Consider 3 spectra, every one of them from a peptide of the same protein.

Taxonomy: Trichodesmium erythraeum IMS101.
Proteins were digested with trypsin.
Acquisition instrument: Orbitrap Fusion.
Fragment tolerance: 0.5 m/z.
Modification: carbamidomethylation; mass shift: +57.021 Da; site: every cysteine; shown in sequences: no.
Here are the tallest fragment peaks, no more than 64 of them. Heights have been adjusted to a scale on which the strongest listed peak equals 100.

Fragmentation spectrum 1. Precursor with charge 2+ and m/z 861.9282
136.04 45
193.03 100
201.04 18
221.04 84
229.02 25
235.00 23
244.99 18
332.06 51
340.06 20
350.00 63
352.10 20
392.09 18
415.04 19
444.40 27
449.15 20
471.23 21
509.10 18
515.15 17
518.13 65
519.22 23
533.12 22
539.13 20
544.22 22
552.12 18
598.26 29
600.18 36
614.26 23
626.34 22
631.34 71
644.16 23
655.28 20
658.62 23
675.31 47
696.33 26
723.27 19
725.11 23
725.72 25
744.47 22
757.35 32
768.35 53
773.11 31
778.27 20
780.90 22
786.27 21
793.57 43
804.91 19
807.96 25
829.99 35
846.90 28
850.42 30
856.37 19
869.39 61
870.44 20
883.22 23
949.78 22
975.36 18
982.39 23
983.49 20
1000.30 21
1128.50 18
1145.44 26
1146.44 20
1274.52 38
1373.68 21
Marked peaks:
- y3 +GQK, 332.06
- y4 +W, 518.13
- y5 +L, 631.34
- y6 +H, 768.35
- y7 +T, 869.39
- y8 +I, 982.39
- y9 +Y, 1145.44
- y10 +E, 1274.52
- y11 +V, 1373.68
- b2 +GY, 221.04
- b3 +E, 350.00
- b4 +V, 449.15
- b11++, 696.33
- y5-NH3, 614.26
- y9-NH3, 1128.50
- b6-H2O, 723.27
- a2, 193.03
- imm Y, 136.04
- y4 iso1, 519.22
- y7 iso1, 870.44
- y9 iso1, 1146.44
Candidate: GYEVEYITHLWGQK (almost certain)

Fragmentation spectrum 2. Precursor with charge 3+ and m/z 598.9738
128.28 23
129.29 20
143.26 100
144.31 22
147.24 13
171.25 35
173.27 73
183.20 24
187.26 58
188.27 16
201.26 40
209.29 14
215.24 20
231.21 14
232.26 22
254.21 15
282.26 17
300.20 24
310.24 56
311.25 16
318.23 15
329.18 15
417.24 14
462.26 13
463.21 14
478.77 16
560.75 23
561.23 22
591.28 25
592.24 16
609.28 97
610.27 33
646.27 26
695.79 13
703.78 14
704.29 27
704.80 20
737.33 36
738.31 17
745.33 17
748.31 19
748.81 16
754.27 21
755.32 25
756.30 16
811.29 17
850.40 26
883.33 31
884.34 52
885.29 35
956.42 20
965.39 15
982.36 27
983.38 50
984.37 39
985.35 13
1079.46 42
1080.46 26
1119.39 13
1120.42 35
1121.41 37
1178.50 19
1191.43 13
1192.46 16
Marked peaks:
- y1 +K, 147.24
- y2 +Y, 310.24
- y5 +PSD, 609.28
- y6 +K, 737.33
- y7 +I, 850.40
- y8 +D, 965.39
- y9 +N, 1079.46
- y10 +V, 1178.50
- y12++ +TE, 704.80
- y13++ +S, 748.31
- b2 +VT, 201.26
- b3 +V, 300.20
- y5-H2O, 591.28
- a2, 173.27
- y5 iso1, 610.27
- y6 iso1, 738.31
- y9 iso1, 1080.46
Candidate: VTVSTEVNDIKPSDYK (almost certain)

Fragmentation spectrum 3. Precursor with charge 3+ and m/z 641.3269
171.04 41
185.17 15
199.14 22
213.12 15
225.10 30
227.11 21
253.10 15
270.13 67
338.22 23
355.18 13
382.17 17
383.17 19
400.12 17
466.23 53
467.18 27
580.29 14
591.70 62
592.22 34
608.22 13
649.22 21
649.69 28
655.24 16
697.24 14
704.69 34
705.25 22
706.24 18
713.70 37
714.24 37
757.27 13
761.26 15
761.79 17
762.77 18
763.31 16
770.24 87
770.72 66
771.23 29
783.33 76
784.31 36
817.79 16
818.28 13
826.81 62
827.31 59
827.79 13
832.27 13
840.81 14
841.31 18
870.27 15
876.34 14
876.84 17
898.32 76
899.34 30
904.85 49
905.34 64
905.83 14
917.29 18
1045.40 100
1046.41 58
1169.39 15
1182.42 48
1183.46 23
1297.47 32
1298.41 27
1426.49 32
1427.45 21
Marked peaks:
- y3 +YRK, 466.23
- y6 +STE, 783.33
- y7 +D, 898.32
- y8 +F, 1045.40
- y9 +H, 1182.42
- y9++, 591.70
- y10 +D, 1297.47
- y10++, 649.69
- y11 +E, 1426.49
- y11++, 714.24
- y12++ +I, 770.24
- y13++ +L, 826.81
- y14++ +V, 876.84
- y15++ +G, 905.34
- b2 +IG, 171.04
- b3 +V, 270.13
- b4 +L, 383.17
- y12-H2O++, 761.26
- y13-H2O++, 817.79
- b12-H2O++, 655.24
- a4, 355.18
- y11-NH3++ or y11-H2O++, 705.25
- y6 iso1, 784.31
- y7 iso1, 899.34
- y8 iso1, 1046.41
- y9 iso1, 1183.46
- y10 iso1, 1298.41
- y11 iso1, 1427.45
Candidate: IGVLIEDHFDSTEYRK (almost certain)

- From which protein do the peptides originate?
  ThiJ/PfpI (Tery_5019, Q10UZ3).

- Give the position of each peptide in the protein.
  IGVLIEDHFDSTEYRK (9-24), GYEVEYITHLWGQK (33-46), VTVSTEVNDIKPSDYK (63-78).

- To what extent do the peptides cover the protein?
  In residues: 46 of 200, or 23%.